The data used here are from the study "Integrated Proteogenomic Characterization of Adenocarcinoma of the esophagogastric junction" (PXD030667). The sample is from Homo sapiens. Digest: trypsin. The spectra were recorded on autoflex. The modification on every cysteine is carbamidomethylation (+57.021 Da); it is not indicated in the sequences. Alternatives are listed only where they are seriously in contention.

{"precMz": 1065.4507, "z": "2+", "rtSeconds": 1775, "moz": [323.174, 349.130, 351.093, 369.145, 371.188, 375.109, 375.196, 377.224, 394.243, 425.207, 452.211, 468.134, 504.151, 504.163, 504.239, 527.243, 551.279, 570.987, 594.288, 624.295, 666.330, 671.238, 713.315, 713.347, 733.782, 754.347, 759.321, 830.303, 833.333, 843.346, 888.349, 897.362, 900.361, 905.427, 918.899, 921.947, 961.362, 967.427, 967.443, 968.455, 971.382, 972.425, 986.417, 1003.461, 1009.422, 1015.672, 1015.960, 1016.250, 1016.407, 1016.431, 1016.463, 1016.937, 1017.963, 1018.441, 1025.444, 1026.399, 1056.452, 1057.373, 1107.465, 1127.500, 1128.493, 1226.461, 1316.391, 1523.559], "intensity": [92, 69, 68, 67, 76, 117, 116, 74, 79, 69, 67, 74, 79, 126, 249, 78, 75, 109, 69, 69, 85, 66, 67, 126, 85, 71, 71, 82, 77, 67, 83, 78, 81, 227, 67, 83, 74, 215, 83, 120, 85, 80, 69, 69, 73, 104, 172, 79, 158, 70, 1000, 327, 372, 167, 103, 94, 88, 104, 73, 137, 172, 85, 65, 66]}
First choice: VPGPAEGPAEPAAEAS(ph)DEAER
Conf.: fairly confident
Elemental formula: C85H133N24O38P
Error: -3.8 ppm
Intensity explained: 26%
Source protein: Transmembrane protein 132A (TMEM132A, Q24JP5)
Location: 514-534
Protein's organism: Homo sapiens
Peak identities: 375.20 [y3], 504.24 [y4], 1057.37 [y9], 551.28 [b6], 905.43 [b10], 759.32 [y7-H3PO4], 1016.46 [precursor-H3PO4(2+)], 1056.45 [precursor-H2O(2+)], 452.21 [int. PGPAE]